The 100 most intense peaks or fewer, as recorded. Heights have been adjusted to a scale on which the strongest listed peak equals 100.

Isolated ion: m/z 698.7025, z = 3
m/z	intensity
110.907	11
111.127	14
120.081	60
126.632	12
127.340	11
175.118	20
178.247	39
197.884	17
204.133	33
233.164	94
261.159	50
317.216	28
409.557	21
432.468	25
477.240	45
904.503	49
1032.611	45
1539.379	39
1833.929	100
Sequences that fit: {"LFATDWDNVKPDVYILGK": "high, 90%"}
Calculated mass: 2093.0833 Da
Share of listed intensity explained: 64%
Cleavages seen: 5 of 17
Protein: Ornithine aminotransferase 2 (rocD2, P60297)
Residues: 238-255
Organism: Staphylococcus aureus
Order not shown by the fragments: L1-F2, A3-V9, P11-I15, G17-K18
Annotated peaks: 204.133 -> y2; 317.216 -> y3; 904.503 -> y8; 1032.611 -> y9; 1833.929 -> y16; 261.159 -> b2; 233.164 -> a2; 120.081 -> immonium F

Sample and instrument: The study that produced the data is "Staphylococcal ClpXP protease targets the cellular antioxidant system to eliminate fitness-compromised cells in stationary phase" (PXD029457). The biological material was derived from Staphylococcus aureus. Proteins were digested with trypsin. MS/MS acquired on Orbitrap Fusion Lumos.